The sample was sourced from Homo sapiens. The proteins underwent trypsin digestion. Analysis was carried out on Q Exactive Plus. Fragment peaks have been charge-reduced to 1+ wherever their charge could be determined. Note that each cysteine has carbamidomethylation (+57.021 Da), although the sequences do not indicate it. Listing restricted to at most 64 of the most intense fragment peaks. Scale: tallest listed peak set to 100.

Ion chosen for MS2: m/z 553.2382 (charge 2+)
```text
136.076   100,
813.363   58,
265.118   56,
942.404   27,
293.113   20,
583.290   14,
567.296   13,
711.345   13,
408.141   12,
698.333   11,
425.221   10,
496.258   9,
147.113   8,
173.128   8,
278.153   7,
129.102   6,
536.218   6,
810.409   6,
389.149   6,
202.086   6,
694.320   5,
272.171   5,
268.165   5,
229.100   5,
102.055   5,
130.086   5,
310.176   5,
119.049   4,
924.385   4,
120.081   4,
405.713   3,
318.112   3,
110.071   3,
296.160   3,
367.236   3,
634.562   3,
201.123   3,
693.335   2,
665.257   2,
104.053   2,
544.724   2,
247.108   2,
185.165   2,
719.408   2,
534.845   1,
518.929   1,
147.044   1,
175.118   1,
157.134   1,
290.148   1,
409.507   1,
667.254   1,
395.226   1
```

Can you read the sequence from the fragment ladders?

Since the precursor at m/z 553.2382 has charge 2+, its neutral mass is 1104.462 Da.

y series, reading in from the C-terminus, initial value water plus a proton (19.018):
y1 147.113: +128.095 = K
y2 278.153: +131.040 = M
y3 425.221: +147.068 = F
y4 496.258: +71.037 = A
y5 567.296: +71.038 = A
y6 698.333: +131.037 = M
y7 813.363: +115.030 = D
y8 942.404: +129.041 = E
Final y -> MH+: 163.07 = Y

b ladder, starting at 1.007 for a proton, read from the N-terminus:
b2 293.113: +292.106 = a mass that would fit E + Y
b3 408.141: +115.028 = D

So the match is YEDMAAFMK, and its mass works out to 1104.462 Da.

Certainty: 99%
Peak labels: 102.06 Imm-E, 104.05 Imm-M, 120.08 Imm-F, 129.10 y_1-H2O, 130.09 y_1-NH3, 136.08 Imm-Y, 147.11 y_1, 265.12 a_2, 278.15 y_2, 290.15 internal AAF, 293.11 b_2, 318.11 internal DMA, 389.15 internal DMAA, 408.14 b_3, 425.22 y_3, 496.26 y_4, 544.72 prec-NH3++, 567.30 y_5, 698.33 y_6, 813.36 y_7, 942.40 y_8